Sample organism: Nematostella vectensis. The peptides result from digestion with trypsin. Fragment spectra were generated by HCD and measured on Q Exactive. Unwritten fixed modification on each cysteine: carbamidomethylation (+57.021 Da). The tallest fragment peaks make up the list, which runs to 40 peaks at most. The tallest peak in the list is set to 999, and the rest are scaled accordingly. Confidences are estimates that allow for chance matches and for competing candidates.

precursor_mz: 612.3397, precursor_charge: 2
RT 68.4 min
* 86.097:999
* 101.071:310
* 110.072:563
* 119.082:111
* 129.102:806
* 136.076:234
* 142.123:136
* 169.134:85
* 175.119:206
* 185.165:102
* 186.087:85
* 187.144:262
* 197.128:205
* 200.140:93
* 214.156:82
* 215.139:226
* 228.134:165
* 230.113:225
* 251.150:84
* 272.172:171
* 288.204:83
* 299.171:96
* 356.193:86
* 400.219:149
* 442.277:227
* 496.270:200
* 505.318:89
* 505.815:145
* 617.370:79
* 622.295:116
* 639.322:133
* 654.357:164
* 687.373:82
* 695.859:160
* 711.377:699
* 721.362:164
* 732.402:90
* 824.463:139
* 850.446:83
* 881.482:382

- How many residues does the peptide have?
  12 residues long.

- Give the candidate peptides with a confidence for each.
  LTQGIGPDGLPR
Conf.: 0.99
Lower-ranked matches: none

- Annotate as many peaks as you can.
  [(175.119, "y1"), (272.172, "y2"), (442.277, "y4"), (654.357, "y6"), (711.377, "y7"), (356.193, "y7(2+)"), (824.463, "y8"), (881.482, "y9"), (215.139, "b2"), (400.219, "b4"), (197.128, "b2-H2O"), (187.144, "a2"), (186.087, "internal QG"), (228.134, "internal GIG"), (230.113, "internal TQ"), (299.171, "internal QGI"), (86.097, "L/I immonium"), (101.071, "Q immonium")]

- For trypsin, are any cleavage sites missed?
  None were missed.

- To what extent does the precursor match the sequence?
  A theoretical m/z of 612.3408 puts the error at -1.7 ppm.

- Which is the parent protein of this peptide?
  calcium/calmodulin-dependent protein kinase (NEMVEDRAFT_v1g157808, A7RF52), residues 436 to 447.